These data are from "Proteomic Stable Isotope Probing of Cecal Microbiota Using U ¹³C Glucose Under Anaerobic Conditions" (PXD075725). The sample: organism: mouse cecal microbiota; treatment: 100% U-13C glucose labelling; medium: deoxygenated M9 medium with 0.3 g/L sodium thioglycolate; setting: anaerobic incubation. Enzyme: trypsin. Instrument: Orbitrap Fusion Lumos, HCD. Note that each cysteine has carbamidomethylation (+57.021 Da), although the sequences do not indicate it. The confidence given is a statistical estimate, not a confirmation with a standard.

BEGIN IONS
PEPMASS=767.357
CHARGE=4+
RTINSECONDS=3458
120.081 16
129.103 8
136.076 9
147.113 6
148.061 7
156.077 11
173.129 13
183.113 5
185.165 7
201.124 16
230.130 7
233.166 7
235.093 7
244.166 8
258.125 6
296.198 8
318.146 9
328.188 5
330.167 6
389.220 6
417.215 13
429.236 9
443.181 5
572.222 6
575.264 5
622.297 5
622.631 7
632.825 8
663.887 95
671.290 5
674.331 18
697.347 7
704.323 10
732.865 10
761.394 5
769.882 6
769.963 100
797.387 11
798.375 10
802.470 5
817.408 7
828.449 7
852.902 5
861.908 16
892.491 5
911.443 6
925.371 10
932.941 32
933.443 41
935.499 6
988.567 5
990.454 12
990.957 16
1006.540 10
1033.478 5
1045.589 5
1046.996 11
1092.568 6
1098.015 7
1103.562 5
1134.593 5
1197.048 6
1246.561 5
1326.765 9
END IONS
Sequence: WAPGYVPTEDEVEEAETQAINTHGTGKH
Assignment confidence: high
PTMs: none
Elemental formula: C133H196N36O48
Explained intensity: 24%
Bonds covered: 11 of 27
Precursor neutral mass: 3065.399 Da
Order taken from the database: W1-A2, P3-Y5, P7-E9, D10-E11, T17-K27
What each peak is:
  136.076 imm Y
  156.077 y1+
  230.130 a2+
  258.125 b2+
  318.146 int(PGY)
  417.215 int(PGYV)
  443.181 int(PTED)
  572.222 int(PTEDE)
  575.264 b5+
  632.825 y12++
  671.290 int(PTEDEV)
  674.331 b6+
  697.347 y13++
  732.865 y14++
  797.387 y15++
  798.375 y22+++
  852.902 y16-H2O++
  861.908 y16++
  911.443 y17++
  1033.478 y19++
  1197.048 y22++